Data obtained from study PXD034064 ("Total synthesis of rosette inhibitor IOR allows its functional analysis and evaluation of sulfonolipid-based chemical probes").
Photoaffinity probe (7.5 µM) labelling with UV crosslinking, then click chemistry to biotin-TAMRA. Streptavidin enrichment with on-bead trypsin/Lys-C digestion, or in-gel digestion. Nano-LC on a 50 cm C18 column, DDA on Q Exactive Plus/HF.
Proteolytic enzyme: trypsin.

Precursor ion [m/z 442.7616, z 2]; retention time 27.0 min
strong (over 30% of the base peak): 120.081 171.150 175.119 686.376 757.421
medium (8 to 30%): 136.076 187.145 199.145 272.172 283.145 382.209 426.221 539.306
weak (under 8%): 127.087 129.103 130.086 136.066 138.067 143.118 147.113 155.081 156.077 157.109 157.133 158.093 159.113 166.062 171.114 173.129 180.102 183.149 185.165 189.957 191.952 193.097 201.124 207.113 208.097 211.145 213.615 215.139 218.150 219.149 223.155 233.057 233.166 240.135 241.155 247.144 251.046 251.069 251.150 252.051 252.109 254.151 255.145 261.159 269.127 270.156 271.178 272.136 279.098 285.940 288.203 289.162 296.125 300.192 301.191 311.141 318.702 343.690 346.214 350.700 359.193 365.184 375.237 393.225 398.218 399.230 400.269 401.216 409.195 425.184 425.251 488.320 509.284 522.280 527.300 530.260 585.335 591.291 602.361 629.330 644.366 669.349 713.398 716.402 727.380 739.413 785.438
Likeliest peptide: VVFLHNR
Certainty: 0.90
Formula: C41H65N13O9
Calculated mass: 883.5028 Da
Error: +6.6 ppm
Bonds covered: 6 of 6
Species: Salpingoeca rosetta
Order not shown by the fragments: none
Peak assignments: {"686.376": "y5", "171.150": "a2", "120.081": "imm(F)", "175.119": "y1", "426.221": "y3", "539.306": "y4", "199.145": "b2", "785.438": "y6", "233.166": "internal-FL-CO", "158.093": "y1-NH3", "289.162": "y2", "409.195": "y3-NH3", "343.690": "y5(2+)", "270.156": "y4(2+)", "669.349": "y5-NH3", "398.218": "internal-FLH", "251.150": "internal-LH", "219.149": "internal-VF-CO", "272.136": "y2-NH3", "247.144": "internal-VF", "252.109": "internal-HN", "393.225": "y6(2+)", "223.155": "internal-LH-CO", "157.109": "y1-H2O", "522.280": "y4-NH3", "346.214": "b3", "261.159": "internal-FL"}